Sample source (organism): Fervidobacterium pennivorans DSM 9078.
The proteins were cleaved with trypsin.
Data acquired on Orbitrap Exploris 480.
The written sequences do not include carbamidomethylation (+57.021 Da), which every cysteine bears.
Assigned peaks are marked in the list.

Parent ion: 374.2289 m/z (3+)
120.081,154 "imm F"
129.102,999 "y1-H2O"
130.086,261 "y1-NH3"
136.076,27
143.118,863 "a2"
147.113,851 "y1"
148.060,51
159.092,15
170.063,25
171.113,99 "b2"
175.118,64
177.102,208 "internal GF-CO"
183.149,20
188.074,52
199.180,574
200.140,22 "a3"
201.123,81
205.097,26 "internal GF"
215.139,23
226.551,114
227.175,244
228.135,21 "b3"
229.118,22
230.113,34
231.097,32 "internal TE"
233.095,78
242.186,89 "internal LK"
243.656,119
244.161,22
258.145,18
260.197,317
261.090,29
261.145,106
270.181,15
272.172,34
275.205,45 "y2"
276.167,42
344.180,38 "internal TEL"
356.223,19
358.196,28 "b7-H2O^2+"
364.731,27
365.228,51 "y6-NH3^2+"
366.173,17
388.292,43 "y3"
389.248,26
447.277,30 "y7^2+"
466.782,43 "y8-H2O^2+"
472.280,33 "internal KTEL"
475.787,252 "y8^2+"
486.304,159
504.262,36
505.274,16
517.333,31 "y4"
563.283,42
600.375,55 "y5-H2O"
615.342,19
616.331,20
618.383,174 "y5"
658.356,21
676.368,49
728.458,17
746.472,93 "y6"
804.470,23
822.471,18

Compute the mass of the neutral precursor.
First m/z − 1.00728, then × 3: 1119.665 Da.

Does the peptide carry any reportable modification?
Modifications to report: none.

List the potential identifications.
GLGFKTELKK
ID confidence: very strong

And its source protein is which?
Monosaccharide ABC transporter substrate-binding protein, CUT2 family (Ferpe_0154, H9U9W4), residues 160 to 169.

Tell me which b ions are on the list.
b2 and b3.

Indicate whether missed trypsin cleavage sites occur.
Yes, 2: after K5 and K9.

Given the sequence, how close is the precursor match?
Calculated m/z: 374.2290; error: -0.3 ppm.